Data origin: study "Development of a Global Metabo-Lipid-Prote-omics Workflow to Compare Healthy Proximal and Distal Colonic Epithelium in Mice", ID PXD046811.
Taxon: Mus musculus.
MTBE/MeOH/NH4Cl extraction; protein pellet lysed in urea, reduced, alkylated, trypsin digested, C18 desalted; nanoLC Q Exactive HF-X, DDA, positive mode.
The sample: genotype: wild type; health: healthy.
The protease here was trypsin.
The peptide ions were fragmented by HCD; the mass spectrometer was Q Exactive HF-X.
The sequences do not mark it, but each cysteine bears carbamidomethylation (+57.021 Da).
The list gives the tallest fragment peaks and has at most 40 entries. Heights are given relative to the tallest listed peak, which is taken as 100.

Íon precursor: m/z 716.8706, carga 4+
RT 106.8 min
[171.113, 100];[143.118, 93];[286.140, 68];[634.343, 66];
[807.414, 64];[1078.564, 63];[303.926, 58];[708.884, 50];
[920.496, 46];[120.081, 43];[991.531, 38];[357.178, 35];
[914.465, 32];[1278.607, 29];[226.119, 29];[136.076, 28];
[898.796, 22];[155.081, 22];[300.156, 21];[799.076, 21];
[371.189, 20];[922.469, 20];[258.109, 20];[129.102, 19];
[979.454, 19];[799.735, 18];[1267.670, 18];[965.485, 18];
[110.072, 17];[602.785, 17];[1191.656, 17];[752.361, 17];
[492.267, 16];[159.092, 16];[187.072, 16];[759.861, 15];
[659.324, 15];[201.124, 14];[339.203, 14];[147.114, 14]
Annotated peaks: y1 147.114; y4 492.267; y7 807.414; y8 920.496; y9 991.531; y10 1078.564; y11 1191.656; y14(2+) 708.884; y24(3+) 799.076; y27(3+) 898.796; y28(3+) 922.469; b2 171.113; b3 286.140; b4 357.178; y1-18 129.102; a2 143.118; internal PG 155.081; internal AD 187.072; internal LS 201.124; internal PGA 226.119; internal ADA 258.109; internal DAL 300.156; internal LPGA 339.203; immonium H 110.072
Peptide: VADALAN[Deamidated]AAGHLDDLPGALSALSDLHAHK [60%]; or VADALANAAGHLDDLPGALSALSDLHAHK at M+1 [20%]
Either deamidation, or the instrument picked a heavier isotope.
Neutral mass: 2863.453 Da